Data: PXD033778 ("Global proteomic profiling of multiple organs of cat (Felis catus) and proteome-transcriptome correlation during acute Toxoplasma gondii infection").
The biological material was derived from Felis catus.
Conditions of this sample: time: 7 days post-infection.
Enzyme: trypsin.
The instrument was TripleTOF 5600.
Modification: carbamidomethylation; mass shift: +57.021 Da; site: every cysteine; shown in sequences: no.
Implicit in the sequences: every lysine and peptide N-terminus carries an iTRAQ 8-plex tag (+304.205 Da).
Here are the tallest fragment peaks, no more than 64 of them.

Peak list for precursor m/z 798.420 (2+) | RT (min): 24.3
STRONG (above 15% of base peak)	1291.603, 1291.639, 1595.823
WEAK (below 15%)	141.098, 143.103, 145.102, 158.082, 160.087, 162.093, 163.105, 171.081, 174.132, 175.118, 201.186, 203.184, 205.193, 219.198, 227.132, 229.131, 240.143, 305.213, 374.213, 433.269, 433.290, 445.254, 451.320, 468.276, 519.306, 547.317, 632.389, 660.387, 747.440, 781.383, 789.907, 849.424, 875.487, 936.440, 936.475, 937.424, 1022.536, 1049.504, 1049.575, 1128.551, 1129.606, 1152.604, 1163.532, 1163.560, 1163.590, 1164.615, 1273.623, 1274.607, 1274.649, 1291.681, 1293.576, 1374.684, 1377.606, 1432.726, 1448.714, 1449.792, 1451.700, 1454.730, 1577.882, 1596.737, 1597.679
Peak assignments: y1 = 175.118, y3 = 374.213, y4 = 445.254, y7 = 849.424, y8 = 936.440, y10 = 1163.590, b1 = 433.269, b2 = 547.317, b3 = 660.387, b4 = 747.440, b5 = 875.487, y2-NH3 = 229.131, prec-NH3^2+ = 789.907, whole tag = 305.213
Sequences that fit:
1) QNLSQFEAQAR 99%
Mods: only the fixed ones | Formula: C61[13C]7H110N21[15N]O22 | Calculated mass: 1594.8370 Da | Matched intensity: 17% | Bonds covered: 8 of 10 | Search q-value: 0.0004 | Protein match: RRM domain-containing protein (CPSF7, A0ABI8AC57) | Position in protein: 163-173 | Neutral mass: 1594.825 Da